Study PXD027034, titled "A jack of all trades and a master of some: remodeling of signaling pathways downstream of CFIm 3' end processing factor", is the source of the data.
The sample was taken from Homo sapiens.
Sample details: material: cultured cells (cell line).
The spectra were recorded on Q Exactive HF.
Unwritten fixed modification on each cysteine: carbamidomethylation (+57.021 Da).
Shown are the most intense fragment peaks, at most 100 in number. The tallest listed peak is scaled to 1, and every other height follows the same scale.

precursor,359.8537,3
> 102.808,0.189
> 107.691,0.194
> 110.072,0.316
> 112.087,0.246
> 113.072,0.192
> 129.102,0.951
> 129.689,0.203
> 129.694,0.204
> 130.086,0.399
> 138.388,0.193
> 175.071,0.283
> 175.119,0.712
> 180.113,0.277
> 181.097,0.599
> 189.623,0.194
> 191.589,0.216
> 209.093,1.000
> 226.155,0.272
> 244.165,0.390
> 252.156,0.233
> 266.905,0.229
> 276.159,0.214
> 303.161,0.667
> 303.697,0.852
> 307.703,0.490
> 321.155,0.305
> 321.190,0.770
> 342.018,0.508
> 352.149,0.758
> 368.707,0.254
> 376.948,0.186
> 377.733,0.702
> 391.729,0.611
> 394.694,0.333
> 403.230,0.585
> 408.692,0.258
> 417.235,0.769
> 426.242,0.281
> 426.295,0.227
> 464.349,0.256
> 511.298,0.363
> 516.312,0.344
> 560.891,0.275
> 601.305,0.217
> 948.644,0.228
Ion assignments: no ion series assigned
Suggested sequence: not identified
Precursor neutral mass: 1076.539 Da